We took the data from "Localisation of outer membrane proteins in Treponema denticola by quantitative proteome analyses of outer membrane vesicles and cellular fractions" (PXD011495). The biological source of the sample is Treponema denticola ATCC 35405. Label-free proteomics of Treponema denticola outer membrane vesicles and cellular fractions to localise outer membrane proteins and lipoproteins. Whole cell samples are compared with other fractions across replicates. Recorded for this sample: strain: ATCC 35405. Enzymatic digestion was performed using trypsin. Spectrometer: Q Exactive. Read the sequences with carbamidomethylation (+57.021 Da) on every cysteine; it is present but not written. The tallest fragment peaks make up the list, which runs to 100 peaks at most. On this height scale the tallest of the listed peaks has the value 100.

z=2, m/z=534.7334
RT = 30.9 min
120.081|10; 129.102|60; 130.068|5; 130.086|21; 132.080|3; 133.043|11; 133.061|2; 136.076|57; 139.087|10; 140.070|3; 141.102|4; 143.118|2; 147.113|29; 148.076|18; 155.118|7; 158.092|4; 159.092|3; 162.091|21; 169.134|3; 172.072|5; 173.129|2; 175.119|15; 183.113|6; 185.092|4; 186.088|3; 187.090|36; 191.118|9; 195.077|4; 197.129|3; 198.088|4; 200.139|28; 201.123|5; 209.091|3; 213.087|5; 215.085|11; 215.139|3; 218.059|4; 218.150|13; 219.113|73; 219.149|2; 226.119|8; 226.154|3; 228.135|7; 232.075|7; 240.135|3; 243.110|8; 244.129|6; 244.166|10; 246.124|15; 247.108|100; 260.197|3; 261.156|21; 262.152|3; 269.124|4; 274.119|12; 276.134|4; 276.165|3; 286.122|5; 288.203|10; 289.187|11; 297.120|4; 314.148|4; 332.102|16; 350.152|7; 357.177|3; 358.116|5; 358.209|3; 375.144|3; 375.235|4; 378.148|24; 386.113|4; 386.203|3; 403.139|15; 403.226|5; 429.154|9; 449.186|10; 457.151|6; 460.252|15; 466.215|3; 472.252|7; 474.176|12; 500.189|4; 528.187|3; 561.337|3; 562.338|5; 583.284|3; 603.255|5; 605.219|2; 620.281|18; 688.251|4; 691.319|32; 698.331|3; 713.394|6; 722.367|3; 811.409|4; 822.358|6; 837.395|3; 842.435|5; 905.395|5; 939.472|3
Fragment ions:
ion	m/z
y1 +K	147.113
y2 +A	218.150
y3 +A	289.187
y4 +N	403.226
y5 +G	460.252
y6 +C	620.281
y7 +A	691.319
y8 +M	822.358
b2 +[Delta:H(2)C(2)]-YG	247.108
b3 +M	378.148
b4 +A	449.186
y1-H2O	129.102
y1-NH3	130.086
y2-H2O	200.139
y2-NH3	201.123
y4-NH3	386.203
y6-NH3	603.255
a1	162.091
a2	219.113
a3	350.152
internal NA-CO	158.092
internal GN	172.072
internal NA	186.088
internal CG	218.059
internal AC	232.075
internal GNA	243.110
internal GNAA	314.148
internal CGN	332.102
internal ACGN	403.139
imm(C(cam))	133.043
imm(Y)	136.076
Best hit: [Delta:H(2)C(2)]-YGMACGNAAK
Chance of being right: 80%